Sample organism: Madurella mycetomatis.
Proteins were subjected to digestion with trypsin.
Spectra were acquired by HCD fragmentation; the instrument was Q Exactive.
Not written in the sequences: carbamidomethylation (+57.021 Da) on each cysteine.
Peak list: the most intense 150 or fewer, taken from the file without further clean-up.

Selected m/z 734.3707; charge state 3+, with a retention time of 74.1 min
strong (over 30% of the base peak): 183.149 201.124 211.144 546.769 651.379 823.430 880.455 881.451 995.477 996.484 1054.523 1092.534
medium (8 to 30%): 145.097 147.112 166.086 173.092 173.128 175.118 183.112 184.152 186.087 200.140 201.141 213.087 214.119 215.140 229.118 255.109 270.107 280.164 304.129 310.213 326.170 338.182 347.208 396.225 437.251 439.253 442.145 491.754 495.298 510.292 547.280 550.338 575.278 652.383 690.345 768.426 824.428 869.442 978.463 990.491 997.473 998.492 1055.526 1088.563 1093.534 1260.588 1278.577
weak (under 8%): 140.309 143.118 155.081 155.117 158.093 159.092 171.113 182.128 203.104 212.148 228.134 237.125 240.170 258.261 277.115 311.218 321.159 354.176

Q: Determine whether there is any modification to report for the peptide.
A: Modified: yes (deamidation on N13).

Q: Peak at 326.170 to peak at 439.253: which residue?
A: The peaks are 113.083 apart, matching leucine or isoleucine (L/I) with residue mass 113.084.

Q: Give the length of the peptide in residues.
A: Number of residues: 21.

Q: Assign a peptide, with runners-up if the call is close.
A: DLPIVNASIEGPN(+0.98)GGDTIVYR (confidence 99%)

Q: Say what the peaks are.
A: y1 175.118, y2 338.182, y3 437.251, y4 550.338, y5 651.379, y7 823.430, y8 880.455, y9 995.477, y10 1092.534, y10++ 546.769, y11++ 575.278, y12 1278.577, b2 229.118, b3 326.170, b4 439.253, y1-NH3 158.093, y2-NH3 321.159, y9-NH3 978.463, y12-H2O 1260.588, a2 201.124, internal-GP 155.081, internal-LP-CO 183.149, internal-NA 186.087, internal-LP 211.144, internal-PN(+0.98) 213.087, internal-VN 214.119, internal-TI 215.140, internal-GPN(+0.98) 270.107, internal-PIV 310.213, internal-LP-CO M+1 184.152, internal-LP M+1 212.148, y5 M+1 652.383, y7 M+1 824.428, y8 M+1 881.451, y9 M+1 996.484, y10 M+1 1093.534

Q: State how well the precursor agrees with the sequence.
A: theoretical_mz=734.3743; error=-5.0 ppm.

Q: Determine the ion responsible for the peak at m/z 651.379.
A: Ion y5 is the peak at m/z 651.379: the last 5 residues (TIVYR), charge 1+.